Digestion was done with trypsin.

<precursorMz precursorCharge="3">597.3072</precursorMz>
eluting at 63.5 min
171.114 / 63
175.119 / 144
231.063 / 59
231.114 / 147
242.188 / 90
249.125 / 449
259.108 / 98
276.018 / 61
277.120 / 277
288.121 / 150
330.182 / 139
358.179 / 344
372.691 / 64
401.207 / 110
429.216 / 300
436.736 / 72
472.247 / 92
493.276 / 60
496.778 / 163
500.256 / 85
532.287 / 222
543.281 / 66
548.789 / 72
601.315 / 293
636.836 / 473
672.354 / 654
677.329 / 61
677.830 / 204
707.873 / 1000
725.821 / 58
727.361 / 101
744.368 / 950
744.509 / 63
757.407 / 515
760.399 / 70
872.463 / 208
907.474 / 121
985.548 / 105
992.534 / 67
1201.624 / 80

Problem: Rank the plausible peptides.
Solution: EFVAAASELKPDSGVNR, 0.99

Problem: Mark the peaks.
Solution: 171.114: int(VA), 175.119: y(1), 242.188: int(LK), 249.125: a(2), 259.108: b(2)-18, 277.120: b(2), 288.121: int(ASE), 358.179: b(3)-18, 372.691: y(7)^2+, 401.207: int(ASEL), 429.216: b(4)-18, 436.736: y(8)^2+, 472.247: y(14)^3+, 493.276: y(9)^2+, 500.256: b(5)-18, 532.287: y(5), 548.789: y(10)-18^2+, 601.315: y(11)^2+, 636.836: y(12)^2+, 672.354: y(13)^2+, 707.873: y(14)^2+, 744.368: y(7), 757.407: y(15)^2+, 872.463: y(8), 985.548: y(9), 1201.624: y(11)